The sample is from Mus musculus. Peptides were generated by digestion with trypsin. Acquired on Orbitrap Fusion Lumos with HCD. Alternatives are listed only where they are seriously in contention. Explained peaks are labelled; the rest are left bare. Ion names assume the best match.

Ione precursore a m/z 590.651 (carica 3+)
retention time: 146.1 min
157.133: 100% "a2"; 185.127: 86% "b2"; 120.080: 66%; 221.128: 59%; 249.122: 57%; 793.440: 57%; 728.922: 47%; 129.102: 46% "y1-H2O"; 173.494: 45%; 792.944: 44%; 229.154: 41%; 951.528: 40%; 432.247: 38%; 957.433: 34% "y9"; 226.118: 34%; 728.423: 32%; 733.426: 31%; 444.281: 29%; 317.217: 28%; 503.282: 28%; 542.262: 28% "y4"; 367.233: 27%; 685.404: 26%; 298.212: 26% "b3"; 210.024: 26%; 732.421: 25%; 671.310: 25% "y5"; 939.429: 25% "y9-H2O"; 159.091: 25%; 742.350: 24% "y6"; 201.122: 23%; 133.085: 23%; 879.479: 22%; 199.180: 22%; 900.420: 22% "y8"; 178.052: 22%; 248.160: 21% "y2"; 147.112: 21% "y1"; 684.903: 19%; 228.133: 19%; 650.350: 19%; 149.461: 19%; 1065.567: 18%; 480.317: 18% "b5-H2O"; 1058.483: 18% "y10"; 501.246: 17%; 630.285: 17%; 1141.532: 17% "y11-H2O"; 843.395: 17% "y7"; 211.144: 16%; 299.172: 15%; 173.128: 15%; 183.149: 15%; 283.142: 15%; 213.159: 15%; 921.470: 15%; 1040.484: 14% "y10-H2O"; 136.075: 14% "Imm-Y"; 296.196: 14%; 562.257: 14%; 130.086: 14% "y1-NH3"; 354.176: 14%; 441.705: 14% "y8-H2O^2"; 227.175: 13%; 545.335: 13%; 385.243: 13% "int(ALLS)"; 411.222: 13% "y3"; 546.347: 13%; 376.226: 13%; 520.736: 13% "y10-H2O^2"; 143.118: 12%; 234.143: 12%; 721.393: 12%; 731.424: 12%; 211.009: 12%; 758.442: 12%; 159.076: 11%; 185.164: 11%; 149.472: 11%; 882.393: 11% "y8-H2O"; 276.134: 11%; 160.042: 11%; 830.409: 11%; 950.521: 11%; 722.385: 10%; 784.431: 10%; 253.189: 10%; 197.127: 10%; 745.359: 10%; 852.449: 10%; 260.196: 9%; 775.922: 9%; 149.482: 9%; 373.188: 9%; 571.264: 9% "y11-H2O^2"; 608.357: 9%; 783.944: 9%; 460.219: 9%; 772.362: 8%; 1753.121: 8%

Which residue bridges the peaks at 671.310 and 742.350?
Subtraction gives 71.040, which matches the residue mass of alanine (A) (71.037).

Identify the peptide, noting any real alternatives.
LALLSLTTGGTAEMYTK
Probability: 95%

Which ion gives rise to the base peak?
m/z 157.133: a2, the first 2 residues (LA), charge 1+, minus CO.

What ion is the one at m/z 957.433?
Ion y9 is the peak at m/z 957.433: the last 9 residues (GGTAEMYTK), charge 1+.

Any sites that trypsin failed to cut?
None.